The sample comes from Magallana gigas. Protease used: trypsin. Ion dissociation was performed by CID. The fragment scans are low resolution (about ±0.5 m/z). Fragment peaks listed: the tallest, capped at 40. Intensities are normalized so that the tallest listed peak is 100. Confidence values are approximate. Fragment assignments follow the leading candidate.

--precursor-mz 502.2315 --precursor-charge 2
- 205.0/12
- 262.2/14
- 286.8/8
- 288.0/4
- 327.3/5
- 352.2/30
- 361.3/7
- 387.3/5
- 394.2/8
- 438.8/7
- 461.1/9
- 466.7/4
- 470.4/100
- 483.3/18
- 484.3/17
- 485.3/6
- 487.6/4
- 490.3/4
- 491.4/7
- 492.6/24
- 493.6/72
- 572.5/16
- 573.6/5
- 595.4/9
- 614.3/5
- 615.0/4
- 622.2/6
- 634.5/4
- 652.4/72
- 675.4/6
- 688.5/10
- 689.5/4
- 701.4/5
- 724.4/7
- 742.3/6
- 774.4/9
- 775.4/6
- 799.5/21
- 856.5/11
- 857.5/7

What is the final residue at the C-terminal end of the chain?
It is lysine (K).

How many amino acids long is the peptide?
Peptide length = 9 residues.

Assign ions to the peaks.
205.0 -> b2; 262.2 -> y2; 352.2 -> b3; 361.3 -> y3; 490.3 -> y4-H2O; 493.6 -> parent-H2O++; 595.4 -> y5; 634.5 -> y6-H2O; 652.4 -> y6; 724.4 -> b7-H2O; 742.3 -> b7; 799.5 -> y7; 856.5 -> y8

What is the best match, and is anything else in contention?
{"M[Oxidation]GFGSFVDK": "99%"}

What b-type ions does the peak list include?
b2, b3 and b7.

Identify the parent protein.
Integrin beta-1 (CGI_10009280, K1QL04), residues 41 to 49.

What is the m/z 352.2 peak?
The peak at m/z 352.2 is the ion b3, which here means the first 3 residues (MGF), charge 1+.